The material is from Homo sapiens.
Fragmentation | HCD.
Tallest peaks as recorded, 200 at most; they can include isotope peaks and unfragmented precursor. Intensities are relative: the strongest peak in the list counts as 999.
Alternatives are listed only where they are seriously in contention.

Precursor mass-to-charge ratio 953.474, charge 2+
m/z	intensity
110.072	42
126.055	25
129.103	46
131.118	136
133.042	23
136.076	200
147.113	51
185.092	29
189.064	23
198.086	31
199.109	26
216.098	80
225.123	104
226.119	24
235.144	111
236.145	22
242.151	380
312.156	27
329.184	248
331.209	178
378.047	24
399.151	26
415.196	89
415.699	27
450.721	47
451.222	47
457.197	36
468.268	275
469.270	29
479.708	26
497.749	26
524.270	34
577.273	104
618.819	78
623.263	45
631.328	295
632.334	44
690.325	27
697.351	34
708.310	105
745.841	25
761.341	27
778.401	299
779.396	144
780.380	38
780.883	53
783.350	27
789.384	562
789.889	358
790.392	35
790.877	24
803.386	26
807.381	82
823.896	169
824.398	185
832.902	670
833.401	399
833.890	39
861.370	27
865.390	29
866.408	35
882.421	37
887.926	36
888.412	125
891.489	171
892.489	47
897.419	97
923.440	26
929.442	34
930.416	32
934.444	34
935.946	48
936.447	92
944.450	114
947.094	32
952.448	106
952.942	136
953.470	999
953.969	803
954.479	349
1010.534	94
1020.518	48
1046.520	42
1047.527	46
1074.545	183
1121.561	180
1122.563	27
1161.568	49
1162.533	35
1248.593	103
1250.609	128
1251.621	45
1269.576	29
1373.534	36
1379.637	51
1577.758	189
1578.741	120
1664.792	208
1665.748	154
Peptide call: IQSPTEETEIFYHRGV
Estimated probability: 0.99
Monoisotopic mass: 1904.9268 Da | Matched intensity: 69% | Bond coverage: 12 of 15 | From protein: Sideroflexin-4 (SFXN4, Q6P4A7) | Position in protein: 322-337 | Taxon: Homo sapiens | Precursor neutral mass: 1904.933 Da
Annotation: {"331.209": "y3", "468.268": "y4", "631.328": "y5", "778.401": "y6", "891.489": "y7", "1020.518": "y8", "1121.561": "y9", "1250.609": "y10", "1379.637": "y11", "690.325": "y11^2+", "1577.758": "y13", "789.384": "y13^2+", "1664.792": "y14", "832.902": "y14^2+", "242.151": "b2", "329.184": "b3", "866.408": "b14^2+", "780.380": "y13-18^2+", "780.883": "y13-17^2+", "823.896": "y14-18^2+", "887.926": "y15-18^2+", "888.412": "y15-17^2+", "225.123": "b2-17", "312.156": "b3-17", "944.450": "precursor-18^2+", "953.470": "precursor^2+", "185.092": "int(SP)", "198.086": "int(QS-18)", "199.109": "int(PT)", "216.098": "int(QS)", "110.072": "imm H", "136.076": "imm Y", "469.270": "y4 isotope", "632.334": "y5 isotope", "789.889": "y13^2+ isotope", "790.392": "y13^2+ 2nd isotope", "824.398": "y14-18^2+ isotope", "833.401": "y14^2+ isotope", "892.489": "y7 isotope", "953.969": "precursor^2+ isotope", "1122.563": "y9 isotope", "1251.621": "y10 isotope"}